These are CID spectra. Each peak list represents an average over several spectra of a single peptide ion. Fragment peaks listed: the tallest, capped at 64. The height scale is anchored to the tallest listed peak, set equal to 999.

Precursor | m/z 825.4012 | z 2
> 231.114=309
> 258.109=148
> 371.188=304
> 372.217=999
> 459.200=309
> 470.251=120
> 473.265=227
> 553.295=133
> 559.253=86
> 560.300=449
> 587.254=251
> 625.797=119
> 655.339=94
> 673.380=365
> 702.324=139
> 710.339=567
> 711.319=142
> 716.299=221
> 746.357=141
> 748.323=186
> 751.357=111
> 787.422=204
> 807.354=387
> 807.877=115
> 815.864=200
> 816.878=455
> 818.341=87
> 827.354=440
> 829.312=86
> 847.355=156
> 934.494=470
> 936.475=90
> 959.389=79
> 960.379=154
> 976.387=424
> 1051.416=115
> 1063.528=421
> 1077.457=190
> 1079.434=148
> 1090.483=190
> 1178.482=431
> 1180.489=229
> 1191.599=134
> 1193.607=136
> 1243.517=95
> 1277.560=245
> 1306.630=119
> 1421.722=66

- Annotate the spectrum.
  372.217 -> y3 +PQK, 473.265 -> y4 +T, 560.300 -> y5 +S, 673.380 -> y6 +I, 787.422 -> y7 +N, 934.494 -> y8 +F, 1063.528 -> y9 +E, 1191.599 -> y10 +Q, 710.339 -> y12++ +NN, 231.114 -> b2 +MV, 459.200 -> b4 +NN, 587.254 -> b5 +Q, 716.299 -> b6 +E, 1090.483 -> b9 +FNI, 751.357 -> y13-NH3++, 959.389 -> b8-H2O, 960.379 -> b8-NH3, 559.253 -> a5, 816.878 -> precursor-NH3++, 258.109 -> QE internal

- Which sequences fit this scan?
  MVNNQEFNISTPQK (confidence 0.99)